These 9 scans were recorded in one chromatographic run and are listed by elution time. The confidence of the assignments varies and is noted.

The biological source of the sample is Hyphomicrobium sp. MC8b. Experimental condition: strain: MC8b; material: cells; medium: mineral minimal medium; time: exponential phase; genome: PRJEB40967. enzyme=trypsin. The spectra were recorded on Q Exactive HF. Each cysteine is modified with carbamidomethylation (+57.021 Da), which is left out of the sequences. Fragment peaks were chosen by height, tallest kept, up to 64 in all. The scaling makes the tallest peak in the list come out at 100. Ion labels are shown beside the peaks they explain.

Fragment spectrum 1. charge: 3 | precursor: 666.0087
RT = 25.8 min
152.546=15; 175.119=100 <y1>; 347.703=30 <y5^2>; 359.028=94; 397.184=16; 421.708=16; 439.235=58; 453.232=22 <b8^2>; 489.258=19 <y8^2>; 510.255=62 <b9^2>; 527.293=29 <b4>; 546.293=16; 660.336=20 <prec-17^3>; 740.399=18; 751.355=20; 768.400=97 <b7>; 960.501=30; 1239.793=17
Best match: RQE(me)VPSGHNPADYVTRR
Probability correct: 20%
Alternatives: R(me)QEVPSGHNPADYVTRR (prob. 15%); anything else (prob. 65%)
Localization is not certain.

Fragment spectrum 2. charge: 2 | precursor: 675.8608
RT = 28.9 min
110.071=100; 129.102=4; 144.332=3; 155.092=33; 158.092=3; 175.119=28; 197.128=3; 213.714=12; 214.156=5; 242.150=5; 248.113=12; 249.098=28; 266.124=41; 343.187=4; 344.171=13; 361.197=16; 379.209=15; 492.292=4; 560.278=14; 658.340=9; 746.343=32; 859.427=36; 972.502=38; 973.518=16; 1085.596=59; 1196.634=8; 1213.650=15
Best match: no reliable match

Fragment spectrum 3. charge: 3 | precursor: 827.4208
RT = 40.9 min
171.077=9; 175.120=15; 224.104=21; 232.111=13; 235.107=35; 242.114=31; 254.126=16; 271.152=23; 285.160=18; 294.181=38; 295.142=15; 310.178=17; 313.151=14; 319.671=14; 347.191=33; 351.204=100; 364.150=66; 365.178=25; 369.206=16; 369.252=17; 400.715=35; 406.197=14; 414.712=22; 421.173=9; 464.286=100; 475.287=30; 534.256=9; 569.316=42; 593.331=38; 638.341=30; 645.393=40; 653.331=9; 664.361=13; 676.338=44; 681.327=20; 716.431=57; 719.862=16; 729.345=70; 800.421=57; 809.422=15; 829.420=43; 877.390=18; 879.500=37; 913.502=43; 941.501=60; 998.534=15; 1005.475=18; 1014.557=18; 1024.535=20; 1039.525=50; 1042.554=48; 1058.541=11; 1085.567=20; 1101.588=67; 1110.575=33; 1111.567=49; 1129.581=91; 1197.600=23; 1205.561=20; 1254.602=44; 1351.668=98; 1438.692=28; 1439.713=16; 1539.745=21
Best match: unknown

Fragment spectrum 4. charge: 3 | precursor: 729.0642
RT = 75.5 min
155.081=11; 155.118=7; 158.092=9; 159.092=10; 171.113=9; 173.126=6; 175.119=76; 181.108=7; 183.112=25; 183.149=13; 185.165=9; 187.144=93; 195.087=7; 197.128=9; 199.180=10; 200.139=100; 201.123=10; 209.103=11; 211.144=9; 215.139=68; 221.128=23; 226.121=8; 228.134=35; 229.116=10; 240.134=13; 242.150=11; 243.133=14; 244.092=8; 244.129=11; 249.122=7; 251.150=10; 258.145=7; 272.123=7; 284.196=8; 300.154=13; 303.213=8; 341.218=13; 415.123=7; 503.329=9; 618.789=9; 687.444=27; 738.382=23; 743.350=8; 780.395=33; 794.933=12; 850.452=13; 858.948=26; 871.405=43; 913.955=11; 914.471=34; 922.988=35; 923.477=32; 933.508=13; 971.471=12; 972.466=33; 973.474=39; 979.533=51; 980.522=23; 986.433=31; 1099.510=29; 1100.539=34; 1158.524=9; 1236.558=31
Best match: unidentified

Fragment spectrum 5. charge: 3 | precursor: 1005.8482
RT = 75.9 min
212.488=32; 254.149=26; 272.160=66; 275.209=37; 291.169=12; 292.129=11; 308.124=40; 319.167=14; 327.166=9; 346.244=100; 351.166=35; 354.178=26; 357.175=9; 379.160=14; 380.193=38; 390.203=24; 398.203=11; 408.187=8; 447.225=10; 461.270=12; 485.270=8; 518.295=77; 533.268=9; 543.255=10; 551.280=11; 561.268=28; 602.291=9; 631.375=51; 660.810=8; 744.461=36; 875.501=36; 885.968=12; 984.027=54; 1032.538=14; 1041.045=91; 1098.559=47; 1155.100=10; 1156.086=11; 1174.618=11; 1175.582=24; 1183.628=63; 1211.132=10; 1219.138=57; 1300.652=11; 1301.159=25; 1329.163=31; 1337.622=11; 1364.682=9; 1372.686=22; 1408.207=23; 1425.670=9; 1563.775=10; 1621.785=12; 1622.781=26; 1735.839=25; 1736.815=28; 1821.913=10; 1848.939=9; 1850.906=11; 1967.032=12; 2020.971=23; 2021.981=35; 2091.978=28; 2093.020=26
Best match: none found

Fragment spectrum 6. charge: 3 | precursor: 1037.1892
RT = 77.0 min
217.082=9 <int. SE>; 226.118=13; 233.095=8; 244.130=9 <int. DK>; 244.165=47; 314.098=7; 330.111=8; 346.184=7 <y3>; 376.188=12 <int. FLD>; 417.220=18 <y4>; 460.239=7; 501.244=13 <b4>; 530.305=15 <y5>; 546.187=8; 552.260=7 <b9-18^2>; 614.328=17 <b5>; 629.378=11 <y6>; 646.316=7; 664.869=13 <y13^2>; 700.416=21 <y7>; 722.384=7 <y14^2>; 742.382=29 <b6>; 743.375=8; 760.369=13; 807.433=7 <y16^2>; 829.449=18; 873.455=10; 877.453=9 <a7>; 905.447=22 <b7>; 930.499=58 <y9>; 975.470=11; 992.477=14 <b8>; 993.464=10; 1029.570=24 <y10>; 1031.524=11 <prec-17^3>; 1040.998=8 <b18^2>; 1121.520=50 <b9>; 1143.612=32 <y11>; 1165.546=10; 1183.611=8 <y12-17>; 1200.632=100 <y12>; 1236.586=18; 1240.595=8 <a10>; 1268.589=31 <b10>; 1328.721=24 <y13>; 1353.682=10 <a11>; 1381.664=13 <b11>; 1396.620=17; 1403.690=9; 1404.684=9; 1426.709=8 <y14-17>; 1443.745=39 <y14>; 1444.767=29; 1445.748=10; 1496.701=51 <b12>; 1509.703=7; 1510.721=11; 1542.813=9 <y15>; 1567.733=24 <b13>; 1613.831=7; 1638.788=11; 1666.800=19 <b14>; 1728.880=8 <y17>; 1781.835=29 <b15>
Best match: RSNE(me)IQYSEFLDAVDKGNVSE(me)AVIAGNR
Probability correct: 45%
Alternatives: R(me)SNEIQYSEFLDAVDKGNVSE(me)AVIAGNR (prob. 40%)
Localization is not certain.

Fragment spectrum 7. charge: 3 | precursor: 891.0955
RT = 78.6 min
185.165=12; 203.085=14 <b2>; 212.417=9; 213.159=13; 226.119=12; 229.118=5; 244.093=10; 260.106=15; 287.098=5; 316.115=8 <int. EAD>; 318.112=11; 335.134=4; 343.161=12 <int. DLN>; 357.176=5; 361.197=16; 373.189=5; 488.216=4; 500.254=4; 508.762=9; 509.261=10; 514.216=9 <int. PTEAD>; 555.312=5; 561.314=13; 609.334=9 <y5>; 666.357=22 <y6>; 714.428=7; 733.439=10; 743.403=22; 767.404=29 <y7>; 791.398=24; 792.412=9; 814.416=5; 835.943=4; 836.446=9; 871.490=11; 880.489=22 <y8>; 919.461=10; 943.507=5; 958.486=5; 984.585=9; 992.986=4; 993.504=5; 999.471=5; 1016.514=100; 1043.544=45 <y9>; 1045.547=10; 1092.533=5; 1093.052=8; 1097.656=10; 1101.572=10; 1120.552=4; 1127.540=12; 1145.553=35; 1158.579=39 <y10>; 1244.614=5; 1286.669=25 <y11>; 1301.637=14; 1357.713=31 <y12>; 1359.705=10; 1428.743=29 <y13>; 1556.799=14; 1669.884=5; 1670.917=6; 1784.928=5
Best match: MAENGPTEADLNAAKS(fo)YLTGSYALR
Probability correct: 40%
Alternatives: anything else (prob. 60%)

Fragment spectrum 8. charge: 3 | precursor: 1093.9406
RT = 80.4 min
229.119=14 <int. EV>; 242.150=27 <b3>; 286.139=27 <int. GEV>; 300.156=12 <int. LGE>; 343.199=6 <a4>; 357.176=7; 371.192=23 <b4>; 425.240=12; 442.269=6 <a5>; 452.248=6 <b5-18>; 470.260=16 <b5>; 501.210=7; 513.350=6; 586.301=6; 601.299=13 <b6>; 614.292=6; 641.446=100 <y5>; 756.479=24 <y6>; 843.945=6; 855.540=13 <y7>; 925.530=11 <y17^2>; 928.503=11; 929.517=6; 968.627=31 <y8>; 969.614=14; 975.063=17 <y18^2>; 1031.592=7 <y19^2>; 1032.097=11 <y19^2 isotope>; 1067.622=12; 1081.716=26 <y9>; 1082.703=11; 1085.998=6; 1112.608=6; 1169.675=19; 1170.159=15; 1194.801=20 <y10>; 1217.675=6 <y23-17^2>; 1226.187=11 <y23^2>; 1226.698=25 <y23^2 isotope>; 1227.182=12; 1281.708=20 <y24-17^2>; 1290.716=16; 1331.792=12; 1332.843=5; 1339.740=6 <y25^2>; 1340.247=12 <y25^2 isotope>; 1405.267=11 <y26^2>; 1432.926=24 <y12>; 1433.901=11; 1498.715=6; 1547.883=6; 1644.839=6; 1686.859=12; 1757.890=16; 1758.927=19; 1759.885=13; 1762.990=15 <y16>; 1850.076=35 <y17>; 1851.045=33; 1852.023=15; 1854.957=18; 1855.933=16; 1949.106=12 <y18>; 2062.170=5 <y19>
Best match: ALGEVMVQNGFALVSGGTDTHLILVDLRPKK at M+1
Probability correct: 95%
Stretches of unproven order: A1-G3, V7-Q8, N9-A12, G16-D19, T20-H21, L27-K31

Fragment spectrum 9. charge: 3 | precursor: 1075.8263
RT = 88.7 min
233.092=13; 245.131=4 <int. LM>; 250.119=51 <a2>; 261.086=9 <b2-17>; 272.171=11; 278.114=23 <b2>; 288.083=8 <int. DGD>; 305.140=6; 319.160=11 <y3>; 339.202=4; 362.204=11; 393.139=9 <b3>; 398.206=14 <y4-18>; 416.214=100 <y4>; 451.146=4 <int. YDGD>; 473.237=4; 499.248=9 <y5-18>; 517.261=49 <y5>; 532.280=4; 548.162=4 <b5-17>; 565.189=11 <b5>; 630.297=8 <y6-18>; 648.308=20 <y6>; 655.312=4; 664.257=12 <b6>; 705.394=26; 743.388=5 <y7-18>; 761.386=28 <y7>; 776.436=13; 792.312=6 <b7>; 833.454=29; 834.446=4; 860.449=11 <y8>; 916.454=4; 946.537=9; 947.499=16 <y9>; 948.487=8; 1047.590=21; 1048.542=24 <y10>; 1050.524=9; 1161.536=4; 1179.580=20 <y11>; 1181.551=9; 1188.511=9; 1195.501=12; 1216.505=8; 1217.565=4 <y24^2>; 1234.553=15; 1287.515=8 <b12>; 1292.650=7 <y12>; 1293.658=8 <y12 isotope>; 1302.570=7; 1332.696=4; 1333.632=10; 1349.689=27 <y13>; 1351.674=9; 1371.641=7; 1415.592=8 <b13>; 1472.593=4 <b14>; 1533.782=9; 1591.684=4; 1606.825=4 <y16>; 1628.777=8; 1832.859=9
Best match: NYDGDVQSDTVAQGFGSLGLMTSVLMTPDGK and a sodium ion in place of a proton (+21.982 Da), position not fixed by the fragments
Probability correct: 90%